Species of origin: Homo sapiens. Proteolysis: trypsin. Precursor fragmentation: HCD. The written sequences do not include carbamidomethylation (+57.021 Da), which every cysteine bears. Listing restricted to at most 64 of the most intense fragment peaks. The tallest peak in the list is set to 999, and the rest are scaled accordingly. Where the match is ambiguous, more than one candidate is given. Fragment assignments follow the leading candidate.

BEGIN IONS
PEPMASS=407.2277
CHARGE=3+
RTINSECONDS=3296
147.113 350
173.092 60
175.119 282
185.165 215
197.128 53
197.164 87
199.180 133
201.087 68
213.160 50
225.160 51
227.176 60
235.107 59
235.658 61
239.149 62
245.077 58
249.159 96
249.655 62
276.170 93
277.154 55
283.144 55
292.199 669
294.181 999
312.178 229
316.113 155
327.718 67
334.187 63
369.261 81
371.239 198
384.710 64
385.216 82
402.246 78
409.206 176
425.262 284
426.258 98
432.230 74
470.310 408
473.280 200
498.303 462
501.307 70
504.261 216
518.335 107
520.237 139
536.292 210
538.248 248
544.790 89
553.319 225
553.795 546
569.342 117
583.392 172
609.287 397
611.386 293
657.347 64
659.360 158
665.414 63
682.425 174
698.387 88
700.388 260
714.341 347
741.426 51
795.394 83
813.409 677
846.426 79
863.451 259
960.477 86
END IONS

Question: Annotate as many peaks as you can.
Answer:
147.113  y1
294.181  y2
409.206  y3
538.248  y4
609.287  y5
504.261  y8^2+
553.795  y9^2+
213.160  b2
369.261  b3
498.303  b4
249.655  b4^2+
611.386  b5
682.425  b6
276.170  y2-18
277.154  y2-17
520.237  y4-18
544.790  y9-18^2+
185.165  a2
470.310  a4
583.392  a5
316.113  int AQ[+0.9840]D
385.216  int VRE

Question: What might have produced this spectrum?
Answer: LVREIAQ[+0.9840]DFK, secure

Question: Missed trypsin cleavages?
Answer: 1, after R3.